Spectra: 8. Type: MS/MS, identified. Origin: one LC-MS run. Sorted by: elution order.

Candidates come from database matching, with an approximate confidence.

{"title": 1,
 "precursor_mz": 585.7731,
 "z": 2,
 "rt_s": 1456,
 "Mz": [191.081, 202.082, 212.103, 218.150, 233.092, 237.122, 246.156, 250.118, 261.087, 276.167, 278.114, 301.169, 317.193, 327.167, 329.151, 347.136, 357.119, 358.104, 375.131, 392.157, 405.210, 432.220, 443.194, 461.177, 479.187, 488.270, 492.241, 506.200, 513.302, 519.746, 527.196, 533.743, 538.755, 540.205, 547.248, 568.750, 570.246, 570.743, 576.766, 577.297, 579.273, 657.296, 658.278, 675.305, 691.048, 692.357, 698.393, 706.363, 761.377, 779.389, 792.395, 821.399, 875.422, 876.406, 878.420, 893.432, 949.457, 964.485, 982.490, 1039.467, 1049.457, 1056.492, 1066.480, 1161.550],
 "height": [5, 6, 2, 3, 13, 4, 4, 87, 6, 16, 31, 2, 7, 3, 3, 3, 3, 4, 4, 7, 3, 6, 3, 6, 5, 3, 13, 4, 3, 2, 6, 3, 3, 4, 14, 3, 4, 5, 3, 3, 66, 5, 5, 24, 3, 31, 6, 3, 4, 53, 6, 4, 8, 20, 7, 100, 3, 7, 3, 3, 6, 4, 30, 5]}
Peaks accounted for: 276.167 y2, 405.210 y3, 492.241 y4, 579.273 y5, 692.357 y6, 779.389 y7, 893.432 y8, 1056.492 y9, 278.114 b2, 392.157 b3, 479.187 b4, 761.377 y7-18, 875.422 y8-18, 876.406 y8-17, 1039.467 y9-17, 519.746 y9-18^2, 261.087 b2-17, 375.131 b3-17, 461.177 b4-18, 250.118 a2, 576.766 prec-18^2, 202.082 int. NS
Possible peptides: {"NYNSLSSETR": "confident, 99%"}

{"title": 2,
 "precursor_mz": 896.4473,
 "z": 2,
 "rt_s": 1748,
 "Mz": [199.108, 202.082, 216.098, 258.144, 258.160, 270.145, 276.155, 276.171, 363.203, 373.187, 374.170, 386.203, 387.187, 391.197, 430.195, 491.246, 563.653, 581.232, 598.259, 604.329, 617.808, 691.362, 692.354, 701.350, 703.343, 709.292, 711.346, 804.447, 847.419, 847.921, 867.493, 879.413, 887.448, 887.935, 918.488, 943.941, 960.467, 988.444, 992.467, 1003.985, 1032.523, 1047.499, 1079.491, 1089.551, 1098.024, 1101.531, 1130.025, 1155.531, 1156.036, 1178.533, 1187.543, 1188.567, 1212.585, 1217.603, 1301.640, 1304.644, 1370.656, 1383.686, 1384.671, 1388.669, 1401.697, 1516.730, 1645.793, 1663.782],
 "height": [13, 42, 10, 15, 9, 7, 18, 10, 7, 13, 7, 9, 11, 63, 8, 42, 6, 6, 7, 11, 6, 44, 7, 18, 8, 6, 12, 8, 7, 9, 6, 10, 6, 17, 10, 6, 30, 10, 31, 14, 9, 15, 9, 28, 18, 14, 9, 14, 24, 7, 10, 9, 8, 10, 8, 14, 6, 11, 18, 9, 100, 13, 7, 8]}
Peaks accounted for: 276.155 y2, 491.246 y4, 604.329 y5, 691.362 y6, 804.447 y7, 918.488 y8, 1032.523 y9, 1089.551 y10, 1217.603 y11, 1304.644 y12, 1401.697 y13, 701.350 y13^2, 1663.782 y15, 276.171 b2, 391.197 b3, 703.343 b6, 988.444 b9, 1101.531 b10, 1188.567 b11, 1301.640 b12, 1388.669 b13, 1516.730 b14, 1645.793 b15, 258.144 y2-18, 386.203 y3-18, 387.187 y3-17, 1383.686 y13-18, 1384.671 y13-17, 692.354 y13-18^2, 258.160 b2-18, 373.187 b3-18, 374.170 b3-17, 1370.656 b13-18, 363.203 a3, 887.448 prec-18^2, 887.935 prec-17^2, 216.098 int. SQ, 598.259 int. PSQGNN
Possible peptides: {"KFDPSQGNNISLSQEK": "confident, 99%"}

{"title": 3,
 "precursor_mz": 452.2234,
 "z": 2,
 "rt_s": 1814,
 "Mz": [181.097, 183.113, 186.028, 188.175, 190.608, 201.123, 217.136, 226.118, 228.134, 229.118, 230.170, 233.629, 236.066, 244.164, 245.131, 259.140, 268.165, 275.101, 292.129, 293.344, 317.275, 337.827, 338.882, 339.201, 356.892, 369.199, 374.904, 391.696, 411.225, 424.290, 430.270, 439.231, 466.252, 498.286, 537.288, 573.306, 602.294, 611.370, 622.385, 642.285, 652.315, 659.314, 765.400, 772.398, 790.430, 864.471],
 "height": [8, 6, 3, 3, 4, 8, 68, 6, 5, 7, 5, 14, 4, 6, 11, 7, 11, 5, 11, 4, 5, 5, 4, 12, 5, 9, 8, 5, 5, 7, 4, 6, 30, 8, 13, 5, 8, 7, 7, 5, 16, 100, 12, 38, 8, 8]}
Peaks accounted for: 439.231 y3, 602.294 y4, 659.314 y5, 772.398 y6, 245.131 b2, 259.140 y2-17, 642.285 y5-17, 217.136 a2
Possible peptides: {"MLGYYTR": "fairly confident, 95%"}

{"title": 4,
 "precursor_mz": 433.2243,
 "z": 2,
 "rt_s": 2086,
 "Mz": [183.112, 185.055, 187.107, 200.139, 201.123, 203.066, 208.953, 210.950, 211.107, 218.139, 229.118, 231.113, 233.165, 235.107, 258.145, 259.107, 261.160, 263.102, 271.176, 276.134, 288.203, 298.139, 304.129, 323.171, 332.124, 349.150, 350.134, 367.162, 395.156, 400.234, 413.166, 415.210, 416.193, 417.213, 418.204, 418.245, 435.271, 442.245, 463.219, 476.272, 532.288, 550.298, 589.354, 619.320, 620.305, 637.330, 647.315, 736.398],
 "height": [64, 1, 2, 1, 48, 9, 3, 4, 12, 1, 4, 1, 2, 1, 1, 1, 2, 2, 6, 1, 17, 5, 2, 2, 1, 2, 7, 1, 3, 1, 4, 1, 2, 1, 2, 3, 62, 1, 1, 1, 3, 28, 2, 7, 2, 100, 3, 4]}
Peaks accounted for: 288.203 y2, 435.271 y3, 550.298 y4, 637.330 y5, 736.398 y6, 229.118 b2, 271.176 y2-17, 418.245 y3-17, 532.288 y4-18, 619.320 y5-18, 620.305 y5-17, 211.107 b2-18, 298.139 b3-18, 413.166 b4-18, 201.123 a2, 185.055 int. SD-18, 187.107 int. VS, 203.066 int. SD, 233.165 int. FL-28, 235.107 int. DF-28, 261.160 int. FL, 263.102 int. DF, 332.124 int. SDF-18, 350.134 int. SDF, 463.219 int. SDFL
Possible peptides: {"EVSDFLR": "confident, 99%"}

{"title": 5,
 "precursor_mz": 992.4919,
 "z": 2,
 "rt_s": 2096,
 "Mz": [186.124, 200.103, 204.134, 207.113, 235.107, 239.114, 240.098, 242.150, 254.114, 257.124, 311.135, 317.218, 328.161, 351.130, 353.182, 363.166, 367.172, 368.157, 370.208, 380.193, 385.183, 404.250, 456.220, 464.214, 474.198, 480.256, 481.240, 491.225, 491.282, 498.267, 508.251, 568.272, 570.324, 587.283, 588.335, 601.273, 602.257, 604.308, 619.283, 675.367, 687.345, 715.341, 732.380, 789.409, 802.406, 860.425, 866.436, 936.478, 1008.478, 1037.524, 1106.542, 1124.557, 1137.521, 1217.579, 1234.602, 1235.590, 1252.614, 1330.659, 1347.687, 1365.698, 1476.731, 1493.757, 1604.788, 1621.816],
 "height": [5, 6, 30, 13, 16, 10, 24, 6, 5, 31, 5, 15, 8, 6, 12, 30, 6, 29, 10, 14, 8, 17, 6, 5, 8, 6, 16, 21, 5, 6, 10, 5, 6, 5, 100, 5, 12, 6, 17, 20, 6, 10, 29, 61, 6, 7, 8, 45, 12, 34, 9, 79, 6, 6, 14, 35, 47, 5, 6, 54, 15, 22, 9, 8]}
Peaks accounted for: 204.134 y2, 317.218 y3, 404.250 y4, 491.282 y5, 588.335 y6, 675.367 y7, 789.409 y9, 936.478 y10, 1037.524 y11, 1124.557 y12, 1365.698 y14, 1493.757 y15, 1621.816 y16, 235.107 b2, 363.166 b3, 491.225 b4, 619.283 b5, 860.425 b7, 186.124 y2-18, 570.324 y6-18, 1106.542 y12-18, 1347.687 y14-18, 1476.731 y15-17, 1604.788 y16-17, 802.406 y16-18^2, 866.436 y17-18^2, 474.198 b4-17, 601.273 b5-18, 602.257 b5-17, 715.341 b6-17, 207.113 a2, 200.103 int. AQ, 242.150 int. QL, 257.124 int. QQ, 328.161 int. AQQ, 370.208 int. QQL, 385.183 int. QQQ, 456.220 int. AQQQ, 464.214 int. QSTF, 498.267 int. QQQL
Possible peptides: {"YAQQQLQSTFGGSPSSLGK": "confident, 99%"}

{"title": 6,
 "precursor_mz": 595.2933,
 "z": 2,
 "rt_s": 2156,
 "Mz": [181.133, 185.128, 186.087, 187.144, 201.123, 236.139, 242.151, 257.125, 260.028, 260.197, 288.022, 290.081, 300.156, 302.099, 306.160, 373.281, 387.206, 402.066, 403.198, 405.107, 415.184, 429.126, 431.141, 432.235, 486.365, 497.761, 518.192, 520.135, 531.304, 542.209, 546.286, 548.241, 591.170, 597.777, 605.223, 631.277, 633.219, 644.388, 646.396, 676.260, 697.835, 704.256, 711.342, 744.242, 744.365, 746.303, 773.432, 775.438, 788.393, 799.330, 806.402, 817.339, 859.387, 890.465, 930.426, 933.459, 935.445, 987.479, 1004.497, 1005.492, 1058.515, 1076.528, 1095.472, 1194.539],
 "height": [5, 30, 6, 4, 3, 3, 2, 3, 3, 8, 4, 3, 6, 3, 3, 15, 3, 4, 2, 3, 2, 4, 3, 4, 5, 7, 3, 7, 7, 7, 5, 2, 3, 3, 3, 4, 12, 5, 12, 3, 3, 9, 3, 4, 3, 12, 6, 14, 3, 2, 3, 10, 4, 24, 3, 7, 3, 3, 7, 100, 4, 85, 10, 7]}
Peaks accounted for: 432.235 y3, 531.304 y4, 644.388 y5, 773.432 y6, 933.459 y7, 1004.497 y8, 186.087 b2, 257.125 b3, 987.479 y8-17
Possible peptides: {"ANAC[+57.0215]EIVAWR": "fairly confident, 90%"}
Likely interfering peptide: IADDEC[+57.0215]ILIK [z=2] - 185.128 b2, 260.197 y2, 300.156 b3, 373.281 y3, 415.184 b4, 486.365 y4, 646.396 y5, 704.256 b6, 775.438 y6, 817.339 b7, 890.465 y7, 930.426 b8, 1005.492 y8, 1076.528 y9

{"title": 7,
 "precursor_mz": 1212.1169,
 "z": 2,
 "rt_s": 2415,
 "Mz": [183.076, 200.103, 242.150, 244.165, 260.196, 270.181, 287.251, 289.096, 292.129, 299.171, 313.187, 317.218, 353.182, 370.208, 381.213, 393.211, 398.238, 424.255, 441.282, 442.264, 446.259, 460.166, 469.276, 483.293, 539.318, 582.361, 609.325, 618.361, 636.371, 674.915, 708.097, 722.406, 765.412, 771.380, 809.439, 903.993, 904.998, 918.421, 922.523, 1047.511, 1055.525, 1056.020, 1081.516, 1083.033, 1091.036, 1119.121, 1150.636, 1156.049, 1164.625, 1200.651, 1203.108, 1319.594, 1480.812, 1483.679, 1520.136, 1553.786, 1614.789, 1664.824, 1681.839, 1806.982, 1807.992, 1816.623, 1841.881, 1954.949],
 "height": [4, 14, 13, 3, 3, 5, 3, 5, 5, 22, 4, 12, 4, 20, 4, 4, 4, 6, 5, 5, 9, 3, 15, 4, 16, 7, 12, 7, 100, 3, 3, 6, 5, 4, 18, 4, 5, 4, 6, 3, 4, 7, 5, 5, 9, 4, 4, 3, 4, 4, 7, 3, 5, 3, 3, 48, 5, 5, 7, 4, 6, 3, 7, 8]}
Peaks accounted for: 244.165 y2, 442.264 y4, 539.318 y5, 636.371 y6, 765.412 y7, 1164.625 y11, 1553.786 y14, 1681.839 y15, 1841.881 y16, 1954.949 y17, 200.103 b2, 299.171 b3, 370.208 b4, 469.276 b5, 582.361 b6, 424.255 y4-18, 618.361 y6-18, 1664.824 y15-17, 183.076 b2-17, 353.182 b4-17, 441.282 a5, 1203.108 prec-18^2, 270.181 int. VAV, 289.096 int. C[+57.0215]Q, 313.187 int. QAL, 393.211 int. PPPT, 398.238 int. QVAV
Possible peptides: {"AQVAVLC[+57.0215]QPEYSQALEPPPTPK": "confident, 99%"}

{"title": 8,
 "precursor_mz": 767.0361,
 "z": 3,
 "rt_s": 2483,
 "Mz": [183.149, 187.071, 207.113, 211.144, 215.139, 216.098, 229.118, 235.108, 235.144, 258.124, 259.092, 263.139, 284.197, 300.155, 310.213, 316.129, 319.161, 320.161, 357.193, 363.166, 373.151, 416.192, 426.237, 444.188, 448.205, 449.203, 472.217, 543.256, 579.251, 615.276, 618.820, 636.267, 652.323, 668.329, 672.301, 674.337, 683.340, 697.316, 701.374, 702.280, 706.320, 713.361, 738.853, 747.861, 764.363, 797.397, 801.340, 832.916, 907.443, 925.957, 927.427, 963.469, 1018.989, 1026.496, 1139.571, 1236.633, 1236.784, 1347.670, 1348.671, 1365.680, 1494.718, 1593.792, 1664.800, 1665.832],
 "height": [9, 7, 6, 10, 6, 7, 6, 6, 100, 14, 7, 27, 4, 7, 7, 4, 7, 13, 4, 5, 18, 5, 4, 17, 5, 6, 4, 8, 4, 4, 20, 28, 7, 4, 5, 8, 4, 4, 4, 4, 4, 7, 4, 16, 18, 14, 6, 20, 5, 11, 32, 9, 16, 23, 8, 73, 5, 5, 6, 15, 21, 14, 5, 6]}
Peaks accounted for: 319.161 y3, 448.205 y4, 579.251 y5, 636.267 y6, 764.363 y7, 927.427 y8, 1026.496 y9, 1139.571 y10, 1236.633 y11, 618.820 y11^2, 1365.680 y12, 683.340 y12^2, 1494.718 y13, 747.861 y13^2, 1593.792 y14, 797.397 y14^2, 832.916 y15^2, 925.957 y16^2, 1018.989 y18^2, 263.139 b2, 320.161 b3, 449.203 b4, 706.320 b6, 1347.670 y12-18, 674.337 y12-18^2, 738.853 y13-18^2, 235.144 a2, 183.149 int. PI-28, 187.071 int. GE, 211.144 int. PI, 229.118 int. VE, 258.124 int. WA, 259.092 int. EE, 300.155 int. AVE, 310.213 int. PIV, 316.129 int. EW, 357.193 int. WAV, 373.151 int. GEW, 444.188 int. GEWA, 472.217 int. VGEW, 1348.671 y12-18 M+1
Possible peptides: {"YVGEWAVEEPIVYKGMEGDK": "confident, 99%"}

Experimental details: The sample is from Thermochaetoides thermophila. Experimental condition: material: purified mitochondrial complex I. Digest: trypsin. Instrument: Orbitrap Fusion Lumos, HCD.